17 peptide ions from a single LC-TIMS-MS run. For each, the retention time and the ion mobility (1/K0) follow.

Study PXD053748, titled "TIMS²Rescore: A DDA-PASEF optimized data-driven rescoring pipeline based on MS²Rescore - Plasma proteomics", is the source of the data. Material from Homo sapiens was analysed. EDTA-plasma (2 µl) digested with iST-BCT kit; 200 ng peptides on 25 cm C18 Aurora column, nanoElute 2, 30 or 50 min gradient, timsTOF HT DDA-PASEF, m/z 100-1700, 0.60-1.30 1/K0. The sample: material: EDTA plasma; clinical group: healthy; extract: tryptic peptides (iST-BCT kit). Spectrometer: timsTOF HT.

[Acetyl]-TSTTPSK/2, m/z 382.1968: 9.7 min, 1/K0 0.702
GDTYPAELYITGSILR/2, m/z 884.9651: 31.8 min, 1/K0 1.112
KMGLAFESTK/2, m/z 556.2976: 18.0 min, 1/K0 0.879
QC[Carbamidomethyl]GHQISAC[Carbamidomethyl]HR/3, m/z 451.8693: 7.3 min, 1/K0 0.758
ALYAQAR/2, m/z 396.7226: 12.0 min, 1/K0 0.761
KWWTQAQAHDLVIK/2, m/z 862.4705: 22.6 min, 1/K0 1.121
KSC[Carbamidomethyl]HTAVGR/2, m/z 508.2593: 2.6 min, 1/K0 0.799
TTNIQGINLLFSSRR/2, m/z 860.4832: 28.4 min, 1/K0 1.151
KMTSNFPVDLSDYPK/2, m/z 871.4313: 25.6 min, 1/K0 1.111
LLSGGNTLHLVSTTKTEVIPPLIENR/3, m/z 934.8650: 29.1 min, 1/K0 1.159
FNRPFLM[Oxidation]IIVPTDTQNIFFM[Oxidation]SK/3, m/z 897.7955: 32.3 min, 1/K0 0.999
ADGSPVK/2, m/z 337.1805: 7.4 min, 1/K0 0.676
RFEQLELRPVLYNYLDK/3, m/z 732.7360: 29.4 min, 1/K0 0.949
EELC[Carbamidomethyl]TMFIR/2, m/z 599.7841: 27.2 min, 1/K0 0.896
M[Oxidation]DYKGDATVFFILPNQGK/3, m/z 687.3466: 30.3 min, 1/K0 0.950
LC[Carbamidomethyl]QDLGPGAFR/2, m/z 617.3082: 21.8 min, 1/K0 0.910
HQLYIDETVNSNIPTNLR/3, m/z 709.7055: 24.9 min, 1/K0 0.901